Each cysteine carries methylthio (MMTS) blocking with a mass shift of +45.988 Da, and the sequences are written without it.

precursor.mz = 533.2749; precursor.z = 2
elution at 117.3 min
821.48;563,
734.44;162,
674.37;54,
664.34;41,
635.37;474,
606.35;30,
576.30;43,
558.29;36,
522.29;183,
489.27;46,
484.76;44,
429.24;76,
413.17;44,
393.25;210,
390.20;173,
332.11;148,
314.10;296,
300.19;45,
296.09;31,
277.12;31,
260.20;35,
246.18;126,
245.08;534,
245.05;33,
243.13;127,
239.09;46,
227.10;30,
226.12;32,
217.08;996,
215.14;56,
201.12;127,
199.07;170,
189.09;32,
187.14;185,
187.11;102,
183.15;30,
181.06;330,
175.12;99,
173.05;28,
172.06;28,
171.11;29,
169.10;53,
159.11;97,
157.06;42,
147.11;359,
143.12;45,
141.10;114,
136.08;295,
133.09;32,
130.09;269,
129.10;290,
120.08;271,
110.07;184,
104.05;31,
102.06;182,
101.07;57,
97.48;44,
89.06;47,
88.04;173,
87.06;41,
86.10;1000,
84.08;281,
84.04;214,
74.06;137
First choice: DESVLEFVK 0.99
Modified residues: none
Mass error: -3.5 ppm
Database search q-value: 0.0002
Source protein: Prolyl 3,4-dihydroxylase TPA1 (TPA1, P40032)
Residues: 605-613
Taxon: Saccharomyces cerevisiae
Order not shown by the fragments: D1-E2
Interpreted peaks:
- y1, 147.11
- y2, 246.18
- y3, 393.25
- y4, 522.29
- y5, 635.37
- y6, 734.44
- y7, 821.48
- b2, 245.08
- b3, 332.11
- y1-H2O, 129.10
- y1-NH3, 130.09
- b3-H2O, 314.10
- b4-H2O, 413.17
- a1, 88.04
- a2, 217.08
- internal SV-CO, 159.11
- internal SV-H2O, 169.10
- internal SV, 187.11
- internal LE-CO, 215.14
- internal LE, 243.13
- internal EF, 277.12
- internal SVL, 300.19
- internal LEF, 390.20
- internal ESVL, 429.24
- internal VLEF, 489.27
- imm E-H2O, 84.04
- imm K-NH3, 84.08
- imm L/I, 86.10
- imm E, 102.06
- imm F, 120.08

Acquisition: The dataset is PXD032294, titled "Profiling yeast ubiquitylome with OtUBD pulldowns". Sample from Saccharomyces cerevisiae. Experimental condition: material: whole cell lysate, affinity pulldown eluate; medium: YPD; time: mid-exponential phase. Cleavage enzyme: trypsin. Source instrument: Q Exactive.